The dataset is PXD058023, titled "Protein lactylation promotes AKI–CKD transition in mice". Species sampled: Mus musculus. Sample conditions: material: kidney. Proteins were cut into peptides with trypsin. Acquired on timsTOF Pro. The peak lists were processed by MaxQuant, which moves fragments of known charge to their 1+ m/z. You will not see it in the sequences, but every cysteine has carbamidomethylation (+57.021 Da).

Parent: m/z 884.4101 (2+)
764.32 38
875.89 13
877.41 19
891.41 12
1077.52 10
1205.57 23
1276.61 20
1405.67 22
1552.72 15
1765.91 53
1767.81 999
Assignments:
764.32  y5+
877.41  y6+
1077.52  y7+
1205.57  y8+
1276.61  y9+
1405.67  y10+
1552.72  y11+
891.41  b7+
875.89  prec-NH3++
1767.81  prec+
Peptide matches:
  SQFEAQK(lac)ICYEHR - 40%
  anything else - 60%
Neutral mass: 1766.806 Da